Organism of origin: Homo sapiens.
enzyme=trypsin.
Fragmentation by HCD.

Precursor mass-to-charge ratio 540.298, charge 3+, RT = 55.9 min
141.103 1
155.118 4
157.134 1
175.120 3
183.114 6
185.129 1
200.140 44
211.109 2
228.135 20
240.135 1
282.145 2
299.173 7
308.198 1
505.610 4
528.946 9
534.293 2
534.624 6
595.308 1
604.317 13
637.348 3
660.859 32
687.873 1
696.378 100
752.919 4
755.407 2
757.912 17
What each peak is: 175.120 is y1 +R | 637.348 is y4 +WYI | 604.317 is y9++ | 660.859 is y10++ +L | 696.378 is y11++ +A | 752.919 is y12++ +L | 228.135 is b2 +NL | 299.173 is b3 +A | 595.308 is y9-H2O++ | 211.109 is b2-NH3 | 282.145 is b3-NH3 | 200.140 is a2 | 534.293 is p-H2O+++ | 534.624 is p-NH3+++ | 157.134 is int LA-CO | 185.129 is int LA
Top hit: NLALEGLRDWYIR [firm]
Modified residues: none; Theoretical neutral mass: 1617.8627 Da; Observed mass: 1617.872 Da